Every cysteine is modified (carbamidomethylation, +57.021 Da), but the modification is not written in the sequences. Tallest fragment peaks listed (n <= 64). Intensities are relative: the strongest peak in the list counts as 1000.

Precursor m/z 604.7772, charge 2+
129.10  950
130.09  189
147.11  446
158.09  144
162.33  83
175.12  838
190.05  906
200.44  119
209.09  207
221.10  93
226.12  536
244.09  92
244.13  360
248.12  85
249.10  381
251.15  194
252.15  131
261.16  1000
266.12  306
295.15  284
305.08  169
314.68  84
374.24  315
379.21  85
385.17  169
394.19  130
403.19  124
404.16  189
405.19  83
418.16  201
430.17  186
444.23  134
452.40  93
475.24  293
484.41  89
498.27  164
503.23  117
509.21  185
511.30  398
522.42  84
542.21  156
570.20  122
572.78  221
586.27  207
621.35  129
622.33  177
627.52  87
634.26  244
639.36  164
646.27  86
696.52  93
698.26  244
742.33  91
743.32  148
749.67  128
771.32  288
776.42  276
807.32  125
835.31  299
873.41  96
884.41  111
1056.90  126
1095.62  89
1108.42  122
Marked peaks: {"129.10": "y1-H2O", "130.09": "y1-NH3", "147.11": "y1", "190.05": "b1", "244.13": "y2-NH3", "261.16": "y2", "305.08": "b2", "374.24": "y3", "379.21": "internal QHL", "394.19": "internal QHQ", "403.19": "internal HQH", "418.16": "b6++", "444.23": "y7-NH3++", "509.21": "internal DQHQ", "511.30": "y4", "542.21": "a4", "570.20": "b4", "572.78": "precursor-CH4SO++", "622.33": "y5-NH3", "634.26": "b5-CH4SO", "639.36": "y5", "698.26": "b5", "771.32": "b6-CH4SO", "776.42": "y6", "807.32": "a6", "835.31": "b6", "884.41": "b7-CH4SO"}
Proposed sequence: (+42.01)-M(+15.99)DQHQHLNK (near certain)
Elemental formula: C49H77N17O17S
Error: -0.5 ppm
Matched intensity: 55%
Measured neutral mass: 1207.540 Da

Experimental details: The sample was taken from Homo sapiens. Experimental condition: clinical group: histologically normal; time: fetal; material: liver; extract: basic reversed-phase peptide fractionation; method: basic reversed-phase fractionation, LTQ Orbitrap Elite; fraction: 07. Cleavage enzyme: trypsin. Frag. method: HCD.